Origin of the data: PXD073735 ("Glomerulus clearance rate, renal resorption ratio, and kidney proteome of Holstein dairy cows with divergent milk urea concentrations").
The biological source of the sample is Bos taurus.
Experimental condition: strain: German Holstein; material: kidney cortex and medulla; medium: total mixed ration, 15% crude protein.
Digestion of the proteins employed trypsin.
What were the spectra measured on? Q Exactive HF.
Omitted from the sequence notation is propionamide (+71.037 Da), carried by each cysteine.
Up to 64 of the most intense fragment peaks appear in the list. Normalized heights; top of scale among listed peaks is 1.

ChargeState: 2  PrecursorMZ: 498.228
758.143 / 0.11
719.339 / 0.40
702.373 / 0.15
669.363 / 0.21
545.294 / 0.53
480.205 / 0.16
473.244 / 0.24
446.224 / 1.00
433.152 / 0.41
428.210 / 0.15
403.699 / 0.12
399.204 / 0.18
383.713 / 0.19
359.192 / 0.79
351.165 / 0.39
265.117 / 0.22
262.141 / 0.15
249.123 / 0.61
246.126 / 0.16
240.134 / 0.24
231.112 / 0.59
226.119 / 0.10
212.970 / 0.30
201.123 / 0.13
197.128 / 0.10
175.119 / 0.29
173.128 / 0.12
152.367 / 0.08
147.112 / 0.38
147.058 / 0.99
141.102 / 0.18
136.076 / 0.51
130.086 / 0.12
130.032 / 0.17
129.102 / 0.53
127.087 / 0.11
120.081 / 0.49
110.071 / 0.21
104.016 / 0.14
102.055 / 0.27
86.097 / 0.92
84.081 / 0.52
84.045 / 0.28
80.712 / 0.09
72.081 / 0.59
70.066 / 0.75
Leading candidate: EFCVSPDK [very strong]
Mods: only the fixed ones
Explained intensity: 54%
Cleavages seen: 6 of 7
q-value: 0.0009
Taxon: Bos taurus
Observed mass: 994.441 Da
Residues whose order the peaks leave open: E1-F2
Fragment annotation: 70.066 [imm(P)]; 72.081 [imm(V)]; 84.045 [imm(E-H2O)]; 84.081 [imm(K-NH3)]; 102.055 [a1]; 120.081 [imm(F)]; 129.102 [y1-H2O]; 130.086 [y1-NH3]; 147.112 [y1]; 249.123 [a2]; 262.141 [y2]; 351.165 [y6-H2O++]; 359.192 [y3]; 428.210 [y4-H2O]; 433.152 [b3-H2O]; 446.224 [y4]; 545.294 [y5]; 719.339 [y6]